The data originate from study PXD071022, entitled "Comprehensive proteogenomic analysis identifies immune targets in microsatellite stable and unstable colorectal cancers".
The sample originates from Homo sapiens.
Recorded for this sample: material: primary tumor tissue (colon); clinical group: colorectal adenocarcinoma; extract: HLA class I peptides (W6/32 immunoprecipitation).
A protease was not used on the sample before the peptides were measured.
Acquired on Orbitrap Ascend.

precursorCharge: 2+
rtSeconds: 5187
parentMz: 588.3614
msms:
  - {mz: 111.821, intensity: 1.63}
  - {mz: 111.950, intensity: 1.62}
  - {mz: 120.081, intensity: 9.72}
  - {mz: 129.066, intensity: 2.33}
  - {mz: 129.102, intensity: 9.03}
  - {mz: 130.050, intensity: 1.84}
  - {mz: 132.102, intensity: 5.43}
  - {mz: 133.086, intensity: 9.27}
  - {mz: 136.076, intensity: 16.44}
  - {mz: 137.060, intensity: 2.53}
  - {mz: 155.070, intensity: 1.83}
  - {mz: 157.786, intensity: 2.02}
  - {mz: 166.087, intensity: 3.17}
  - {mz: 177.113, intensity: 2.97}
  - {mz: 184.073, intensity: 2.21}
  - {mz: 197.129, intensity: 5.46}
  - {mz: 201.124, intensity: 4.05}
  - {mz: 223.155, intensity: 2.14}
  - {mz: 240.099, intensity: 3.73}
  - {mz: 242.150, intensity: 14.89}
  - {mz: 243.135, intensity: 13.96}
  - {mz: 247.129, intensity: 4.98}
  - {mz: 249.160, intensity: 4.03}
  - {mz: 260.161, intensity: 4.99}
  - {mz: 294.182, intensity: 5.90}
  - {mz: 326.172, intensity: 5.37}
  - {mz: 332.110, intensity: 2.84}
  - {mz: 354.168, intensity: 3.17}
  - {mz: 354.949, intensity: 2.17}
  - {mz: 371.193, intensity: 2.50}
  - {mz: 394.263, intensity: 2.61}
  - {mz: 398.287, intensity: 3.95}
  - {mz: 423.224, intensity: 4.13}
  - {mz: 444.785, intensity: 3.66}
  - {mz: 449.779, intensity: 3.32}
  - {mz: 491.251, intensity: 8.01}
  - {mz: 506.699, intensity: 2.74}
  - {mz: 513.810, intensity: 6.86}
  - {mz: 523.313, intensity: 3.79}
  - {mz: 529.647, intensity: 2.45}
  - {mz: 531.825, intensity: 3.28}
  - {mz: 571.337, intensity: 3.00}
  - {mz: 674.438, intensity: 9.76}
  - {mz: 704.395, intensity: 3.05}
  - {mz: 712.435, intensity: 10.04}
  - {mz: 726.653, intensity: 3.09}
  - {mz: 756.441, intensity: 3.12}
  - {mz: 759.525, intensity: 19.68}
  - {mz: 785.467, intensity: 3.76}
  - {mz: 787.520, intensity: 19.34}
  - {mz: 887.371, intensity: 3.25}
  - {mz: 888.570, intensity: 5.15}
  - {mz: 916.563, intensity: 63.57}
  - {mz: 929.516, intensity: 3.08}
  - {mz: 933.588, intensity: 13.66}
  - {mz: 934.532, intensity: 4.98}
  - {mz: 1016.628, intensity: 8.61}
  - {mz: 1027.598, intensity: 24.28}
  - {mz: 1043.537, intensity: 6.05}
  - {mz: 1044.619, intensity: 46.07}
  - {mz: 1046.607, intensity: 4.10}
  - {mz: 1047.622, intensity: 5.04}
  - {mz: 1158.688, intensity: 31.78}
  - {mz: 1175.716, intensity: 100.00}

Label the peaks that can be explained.
132.102 (y1 +L), 260.161 (y2 +Q), 934.532 (y7), 1047.622 (y8 +L), 398.287 (b3 +KLR), 674.438 (b5 +LY), 787.520 (b6 +L), 394.263 (b6(2+)), 916.563 (b7 +E), 1044.619 (b8 +Q), 242.150 (y2-H2O), 243.135 (y2-NH3), 371.193 (y3-H2O), 449.779 (b7-H2O(2+)), 1027.598 (b8-NH3), 513.810 (b8-H2O(2+)), 759.525 (a6), 888.570 (a7), 1016.628 (a8), 1175.716 (precursor), 136.076 (immonium Y)

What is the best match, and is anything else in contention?
- KLRLYLEQL	high

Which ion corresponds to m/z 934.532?
The signal at m/z 934.532 corresponds to y7, namely the last 7 residues (RLYLEQL), charge 1+.

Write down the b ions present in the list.
b3, b5, b6, b7 and b8.

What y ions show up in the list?
y1, y2, y7 and y8.